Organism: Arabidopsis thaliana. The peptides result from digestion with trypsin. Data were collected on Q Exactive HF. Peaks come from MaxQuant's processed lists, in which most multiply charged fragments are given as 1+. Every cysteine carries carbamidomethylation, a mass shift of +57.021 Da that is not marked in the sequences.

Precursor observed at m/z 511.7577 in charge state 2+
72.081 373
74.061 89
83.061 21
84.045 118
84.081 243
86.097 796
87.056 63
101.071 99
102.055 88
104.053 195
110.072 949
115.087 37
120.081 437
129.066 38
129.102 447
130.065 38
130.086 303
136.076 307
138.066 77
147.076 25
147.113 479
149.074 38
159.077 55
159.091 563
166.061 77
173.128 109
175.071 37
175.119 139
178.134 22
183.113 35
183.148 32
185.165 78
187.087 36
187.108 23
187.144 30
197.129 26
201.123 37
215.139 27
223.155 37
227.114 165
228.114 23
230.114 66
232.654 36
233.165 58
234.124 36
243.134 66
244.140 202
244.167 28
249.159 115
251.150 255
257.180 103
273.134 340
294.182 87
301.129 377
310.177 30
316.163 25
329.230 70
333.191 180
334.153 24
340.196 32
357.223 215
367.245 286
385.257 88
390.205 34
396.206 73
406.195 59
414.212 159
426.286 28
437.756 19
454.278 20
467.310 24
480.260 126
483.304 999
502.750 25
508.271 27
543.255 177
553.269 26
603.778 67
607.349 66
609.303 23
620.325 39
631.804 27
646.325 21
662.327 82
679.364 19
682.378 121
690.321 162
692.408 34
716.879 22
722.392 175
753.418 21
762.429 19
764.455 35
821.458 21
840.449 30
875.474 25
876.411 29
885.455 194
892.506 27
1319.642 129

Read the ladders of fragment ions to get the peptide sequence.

Precursor at m/z 511.7577 and 2+, hence neutral mass 1021.501 Da.

y fragments, read from the C-terminus, starting with one water and one proton (19.018):
y1 147.113: +128.095 = K
y2 333.191: +186.078 = W
y3 480.260: +147.069 = F
y4 609.303: +129.043 = E
y5 722.392: +113.089 = L/I
y6 885.455: +163.063 = Y
The gap from the last y ion to the whole peptide (MH+) is 137.05, which corresponds to H

b fragments, read from the N-terminus, starting with one proton (1.007):
b2 301.129: +300.122 = a gap (could be H + Y, or N + W, in either order)
b3 414.212: +113.083 = L/I
b4 543.255: +129.043 = E
b5 690.321: +147.066 = F
b6 876.411: +186.090 = W
From: last b ion; to: whole peptide (MH+ - H2O); difference: 128.09 = K

The matched peptide reads HYIEFWK and has a calculated mass of 1021.502 Da. Telling L from I takes more than these masses.

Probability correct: 99%
Identified fragments: 84.045 -> imm. E-H2O, 84.081 -> imm. K-NH3, 86.097 -> imm. L/I, 102.055 -> imm. E, 110.072 -> imm. H, 120.081 -> imm. F, 129.102 -> y(1)-H2O+, 130.086 -> y(1)-NH3+, 136.076 -> imm. Y, 147.113 -> y(1)+, 159.091 -> imm. W, 215.139 -> int(IE-CO), 243.134 -> int(IE), 273.134 -> a(2)+, 301.129 -> b(2)+, 316.163 -> y(2)-NH3+, 333.191 -> y(2)+, 334.153 -> int(FW), 396.206 -> b(3)-H2O+, 406.195 -> int(YIE), 414.212 -> b(3)+, 480.260 -> y(3)+, 502.750 -> parent-H2O++, 543.255 -> b(4)+, 553.269 -> int(YIEF), 609.303 -> y(4)+, 662.327 -> a(5)+, 690.321 -> b(5)+, 722.392 -> y(5)+, 876.411 -> b(6)+, 885.455 -> y(6)+